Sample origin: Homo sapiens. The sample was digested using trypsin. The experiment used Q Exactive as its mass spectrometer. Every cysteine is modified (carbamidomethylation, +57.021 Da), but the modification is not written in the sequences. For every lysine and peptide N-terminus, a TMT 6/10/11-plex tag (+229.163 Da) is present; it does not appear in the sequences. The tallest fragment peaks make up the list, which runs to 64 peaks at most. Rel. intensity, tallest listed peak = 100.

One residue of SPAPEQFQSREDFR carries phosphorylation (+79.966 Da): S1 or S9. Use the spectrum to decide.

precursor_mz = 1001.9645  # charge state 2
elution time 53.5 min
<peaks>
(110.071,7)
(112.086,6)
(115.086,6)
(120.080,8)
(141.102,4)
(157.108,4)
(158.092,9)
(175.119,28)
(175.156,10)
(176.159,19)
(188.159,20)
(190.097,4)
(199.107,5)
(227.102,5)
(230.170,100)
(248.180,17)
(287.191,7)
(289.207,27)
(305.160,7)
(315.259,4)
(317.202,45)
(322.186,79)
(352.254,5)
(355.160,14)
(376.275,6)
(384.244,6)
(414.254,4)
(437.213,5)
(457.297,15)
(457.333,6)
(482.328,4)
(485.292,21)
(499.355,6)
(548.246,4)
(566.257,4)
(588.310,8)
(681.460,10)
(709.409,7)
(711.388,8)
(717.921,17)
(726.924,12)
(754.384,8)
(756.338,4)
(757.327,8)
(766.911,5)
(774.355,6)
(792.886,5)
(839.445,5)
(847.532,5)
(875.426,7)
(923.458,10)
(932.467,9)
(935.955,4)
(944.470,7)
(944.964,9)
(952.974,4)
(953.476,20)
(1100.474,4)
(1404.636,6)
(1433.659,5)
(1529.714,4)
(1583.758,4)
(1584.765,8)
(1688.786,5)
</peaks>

Site: S9. Peptide: SPAPEQFQS(ph)REDFR. ion(s): b1 at 317.202, b3 at 485.292 and b5 at 711.388 | fits: S9 | does not fit: S1.

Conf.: secure
Peak annotations: 112.086 -> Imm-R-NH3 | 120.080 -> Imm-F | 157.108 -> y1-H2O | 158.092 -> y1-NH3 | 175.119 -> y1 | 230.170 -> intact tag | 289.207 -> a1 | 305.160 -> y2-NH3 | 317.202 -> b1 | 322.186 -> y2 | 355.160 -> internal PEQ | 414.254 -> b2 | 437.213 -> y3 | 457.297 -> a3 | 485.292 -> b3 | 548.246 -> y4-H2O | 566.257 -> y4 | 711.388 -> b5 | 839.445 -> b6 | 952.974 -> p-H3PO4²⁺ | 1583.758 -> b12-H3PO4